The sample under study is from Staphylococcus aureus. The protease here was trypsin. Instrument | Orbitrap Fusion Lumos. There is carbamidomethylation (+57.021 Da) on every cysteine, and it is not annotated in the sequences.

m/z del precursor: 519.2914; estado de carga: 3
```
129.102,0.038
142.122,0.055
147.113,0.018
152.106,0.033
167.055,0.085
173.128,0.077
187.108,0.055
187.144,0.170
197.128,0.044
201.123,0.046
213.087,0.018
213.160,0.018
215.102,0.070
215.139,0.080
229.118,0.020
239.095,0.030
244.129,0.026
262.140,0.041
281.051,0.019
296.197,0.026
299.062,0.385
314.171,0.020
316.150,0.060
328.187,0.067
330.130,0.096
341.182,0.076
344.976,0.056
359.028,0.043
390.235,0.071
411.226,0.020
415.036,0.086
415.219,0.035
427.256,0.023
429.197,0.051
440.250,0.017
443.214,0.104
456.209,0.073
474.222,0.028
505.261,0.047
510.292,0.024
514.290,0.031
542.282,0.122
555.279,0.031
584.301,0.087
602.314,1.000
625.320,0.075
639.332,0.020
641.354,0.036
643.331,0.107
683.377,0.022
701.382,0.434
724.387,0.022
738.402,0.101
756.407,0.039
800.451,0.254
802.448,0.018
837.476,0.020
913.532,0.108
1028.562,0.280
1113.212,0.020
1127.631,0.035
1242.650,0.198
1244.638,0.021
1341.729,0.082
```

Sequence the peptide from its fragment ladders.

The precursor has m/z 519.2914 and charge 3+, which gives a neutral mass of 1554.852 Da.

y series, read from the C-terminus, starting from water plus a proton (19.018):
y1 147.113: +128.095 = K
y2 262.140: +115.027 = D
y3 390.235: +128.095 = K
y4 505.261: +115.026 = D
y5 602.314: +97.053 = P
y6 701.382: +99.068 = V
y7 800.451: +99.069 = V
y8 913.532: +113.081 = L/I
y9 1028.562: +115.030 = D
y10 1127.631: +99.069 = V
y11 1242.650: +115.019 = D
y12 1341.729: +99.079 = V
Subtract the last y ion from the whole peptide (MH+): 214.13 = a gap that could be L/I + T

b series, reading in from the N-terminus, initial value a proton (1.007):
b2 215.139: +214.132 = a gap that could be L/I + T
b(n) 643.331: +428.192 = residues not identified by this step
b(n) 756.407: +113.076 = L/I

So far the sequence reads {214.132}VDVDLVVPDKDK, with masses in place of the unread parts. Any L could be I.

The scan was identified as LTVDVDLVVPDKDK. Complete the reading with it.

214.132 = LT (calculated 214.132)
Its calculated mass is 1554.850 Da, and the precursor gives 1554.852.

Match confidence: almost certain
Explained peaks: y5 at 602.31, y6 at 701.38, y9 at 1028.56, y7 at 800.45, y11 at 1242.65, a2 at 187.14, y8 at 913.53, b6 at 643.33, internal DVDL at 443.21, b7-H2O at 738.40, internal DVD at 330.13, y5-H2O at 584.30, y12 at 1341.73, b2 at 215.14, internal TV-CO at 173.13, internal PDK at 341.18, b6-H2O at 625.32, internal PDKD at 456.21, y3 at 390.24, internal VD at 215.10, internal VDL at 328.19, internal TVD at 316.15, y3-NH3^2+ at 187.11, internal VDVD at 429.20, y4 at 505.26, internal TV at 201.12, b2-H2O at 197.13, y2 at 262.14, b7 at 756.41, y1-H2O at 129.10, internal TVDV at 415.22, y10 at 1127.63, b3-H2O at 296.20, y2-H2O at 244.13, b5-H2O at 510.29, internal VDLV at 427.26, y6-H2O at 683.38, internal DL at 229.12, b8-H2O at 837.48, internal VDV at 314.17, b4-H2O at 411.23, internal PD at 213.09, internal LV at 213.16, y1 at 147.11, internal VPDK at 440.25